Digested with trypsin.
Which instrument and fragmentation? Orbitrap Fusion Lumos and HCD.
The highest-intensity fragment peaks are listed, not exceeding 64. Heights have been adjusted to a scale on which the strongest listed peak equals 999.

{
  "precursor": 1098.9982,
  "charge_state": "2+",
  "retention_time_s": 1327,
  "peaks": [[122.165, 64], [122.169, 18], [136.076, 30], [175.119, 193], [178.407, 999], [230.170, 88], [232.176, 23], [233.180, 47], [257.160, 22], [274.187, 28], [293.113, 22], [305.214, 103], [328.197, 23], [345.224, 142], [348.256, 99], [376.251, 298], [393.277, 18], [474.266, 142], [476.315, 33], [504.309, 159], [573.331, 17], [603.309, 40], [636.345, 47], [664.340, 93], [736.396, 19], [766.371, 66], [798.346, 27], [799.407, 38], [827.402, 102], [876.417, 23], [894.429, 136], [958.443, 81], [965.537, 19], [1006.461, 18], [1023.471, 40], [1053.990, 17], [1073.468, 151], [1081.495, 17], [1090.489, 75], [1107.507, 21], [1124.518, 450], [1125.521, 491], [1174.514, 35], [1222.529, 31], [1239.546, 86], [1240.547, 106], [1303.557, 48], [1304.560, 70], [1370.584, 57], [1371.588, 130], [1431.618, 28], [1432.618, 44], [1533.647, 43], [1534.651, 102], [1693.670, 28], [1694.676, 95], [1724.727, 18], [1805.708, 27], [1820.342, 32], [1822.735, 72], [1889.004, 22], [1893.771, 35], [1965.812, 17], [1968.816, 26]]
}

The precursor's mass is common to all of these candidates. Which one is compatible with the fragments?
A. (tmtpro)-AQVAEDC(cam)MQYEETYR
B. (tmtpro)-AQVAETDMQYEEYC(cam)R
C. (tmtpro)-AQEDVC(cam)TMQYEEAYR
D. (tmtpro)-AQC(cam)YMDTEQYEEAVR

Answer: D
Matched fragment ions of the b and y series: 4 for A, 4 for B, 6 for C and 22 for D.

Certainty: 0.99
Ion assignments: 175.12 (y1); 274.19 (y2); 345.22 (y3); 474.27 (y4); 603.31 (y5); 766.37 (y6); 894.43 (y7); 1023.47 (y8); 1124.52 (y9); 1239.55 (y10); 1370.58 (y11); 1533.65 (y12); 1693.67 (y13); 376.25 (b1); 504.31 (b2); 664.34 (b3); 827.40 (b4); 958.44 (b5); 1073.47 (b6); 1174.51 (b7); 1303.56 (b8); 1431.62 (b9); 257.16 (y2-NH3); 328.20 (y3-NH3); 876.42 (y7-H2O); 1222.53 (y10-NH3); 348.26 (a1); 476.32 (a2); 636.35 (a3); 799.41 (a4); 1090.49 (p-NH3^2); 293.11 (internal YE); 136.08 (imm. Y); 305.21 (tag ion); 1125.52 (y9 iso1); 1240.55 (y10 iso1); 1304.56 (b8 iso1); 1432.62 (b9 iso1)